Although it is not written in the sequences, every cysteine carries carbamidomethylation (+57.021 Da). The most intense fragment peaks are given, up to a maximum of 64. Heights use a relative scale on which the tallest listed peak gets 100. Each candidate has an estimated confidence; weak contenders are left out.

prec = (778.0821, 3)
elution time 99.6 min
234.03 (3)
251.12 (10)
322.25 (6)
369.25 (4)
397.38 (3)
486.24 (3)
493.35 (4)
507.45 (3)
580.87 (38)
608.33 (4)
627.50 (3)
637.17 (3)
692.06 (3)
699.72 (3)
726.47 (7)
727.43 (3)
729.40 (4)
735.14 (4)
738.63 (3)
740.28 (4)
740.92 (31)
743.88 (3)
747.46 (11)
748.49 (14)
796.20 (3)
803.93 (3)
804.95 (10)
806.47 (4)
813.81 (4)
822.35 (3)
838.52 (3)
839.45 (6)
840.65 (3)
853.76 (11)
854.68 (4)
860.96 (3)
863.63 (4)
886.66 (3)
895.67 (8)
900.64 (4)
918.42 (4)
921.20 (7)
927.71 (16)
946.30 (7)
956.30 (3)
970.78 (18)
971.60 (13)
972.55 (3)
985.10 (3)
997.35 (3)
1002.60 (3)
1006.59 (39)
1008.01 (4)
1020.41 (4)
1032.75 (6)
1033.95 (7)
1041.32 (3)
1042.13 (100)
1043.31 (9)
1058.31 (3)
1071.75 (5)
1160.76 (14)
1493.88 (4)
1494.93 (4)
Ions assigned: 970.78 (y18²⁺), 853.76 (y16²⁺), 747.46 (y14²⁺), 251.12 (b2), 726.47 (b7), 322.25 (b3), 839.45 (b8), 493.35 (y5), 1493.88 (y14), 1494.93 (y14 iso1), 806.47 (y8), 608.33 (y6), 627.50 (b6), 803.93 (y15²⁺), 727.43 (b7 iso1), 840.65 (b8 iso1)
Best candidate: IHAASFVLPTFARDVVDKATSS (near certain, 99%)
Modifications: none | Molecular formula: C105H166N28O32 | Calculated mass: 2331.2223 Da | Error: +0.9 ppm | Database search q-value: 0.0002 | Order not shown by the fragments: I1-H2, S5-F6, P9-D14, K18-S22

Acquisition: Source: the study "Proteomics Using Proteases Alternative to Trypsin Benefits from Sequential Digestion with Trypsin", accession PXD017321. Species: Schizosaccharomyces pombe OY26. Instrument = LTQ Orbitrap Elite; fragmentation = CID. Expect fragment mass errors of up to 0.5 m/z.